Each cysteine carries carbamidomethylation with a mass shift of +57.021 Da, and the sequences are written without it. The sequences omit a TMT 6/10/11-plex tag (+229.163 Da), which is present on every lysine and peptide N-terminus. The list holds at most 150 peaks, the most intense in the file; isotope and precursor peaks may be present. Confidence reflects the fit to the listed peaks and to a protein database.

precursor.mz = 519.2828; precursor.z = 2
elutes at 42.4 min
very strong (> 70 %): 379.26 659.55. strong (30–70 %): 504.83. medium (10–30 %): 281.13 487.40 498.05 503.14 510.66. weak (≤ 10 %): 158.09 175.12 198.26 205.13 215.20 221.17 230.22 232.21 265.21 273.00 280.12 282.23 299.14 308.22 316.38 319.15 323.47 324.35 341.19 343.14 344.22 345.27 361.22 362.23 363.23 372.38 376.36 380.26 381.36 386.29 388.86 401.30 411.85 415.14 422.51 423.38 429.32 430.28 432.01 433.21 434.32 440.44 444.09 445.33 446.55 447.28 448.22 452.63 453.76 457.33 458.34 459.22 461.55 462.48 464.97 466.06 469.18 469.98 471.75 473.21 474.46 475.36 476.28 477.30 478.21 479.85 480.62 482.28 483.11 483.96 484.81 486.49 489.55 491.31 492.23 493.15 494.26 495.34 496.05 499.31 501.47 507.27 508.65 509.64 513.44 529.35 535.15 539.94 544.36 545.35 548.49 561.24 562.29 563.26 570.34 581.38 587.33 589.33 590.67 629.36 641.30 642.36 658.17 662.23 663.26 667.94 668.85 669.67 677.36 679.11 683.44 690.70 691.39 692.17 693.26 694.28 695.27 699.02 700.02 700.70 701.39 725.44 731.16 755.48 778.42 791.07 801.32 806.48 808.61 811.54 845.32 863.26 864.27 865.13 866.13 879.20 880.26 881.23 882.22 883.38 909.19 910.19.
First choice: NISDFGR, near certain, 99%
Modified residues: only the fixed ones
Chemical formula: C42[13C]4H73N12[15N]O14
Bond coverage: 5 of 6
From protein: Histone-lysine N-methyltransferase EHMT1 (EHMT1, Q9H9B1)
Organism: Homo sapiens
Residues whose order the peaks leave open: S3-D4
Fragment ions: 175.12 y1, 344.22 b1, 362.23 y3-NH3, 363.23 y3-NH3 iso1, 379.26 y3, 380.26 y3 iso1, 440.44 b2-NH3, 457.33 b2, 458.34 b2 iso1, 581.38 y5, 641.30 b4-H2O, 659.55 b4, 694.28 y6, 695.27 y6 iso1, 806.48 b5

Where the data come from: This one is from Homo sapiens. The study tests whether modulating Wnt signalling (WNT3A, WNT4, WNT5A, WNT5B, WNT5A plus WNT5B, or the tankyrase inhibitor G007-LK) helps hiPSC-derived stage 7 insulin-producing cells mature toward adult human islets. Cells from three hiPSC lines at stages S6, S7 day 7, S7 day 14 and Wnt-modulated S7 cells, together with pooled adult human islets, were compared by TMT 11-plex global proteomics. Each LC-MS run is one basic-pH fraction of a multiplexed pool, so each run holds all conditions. Sample details: run type: fraction series; material: hiPSC-derived pancreatic endocrine cells and adult pancreatic islets (mixed in TMT pool); extract: basic pH reversed-phase peptide fraction. Cleavage enzyme: trypsin. Precursors were fragmented using CID; instrument: Orbitrap Fusion. Expect fragment mass errors of up to 0.5 m/z.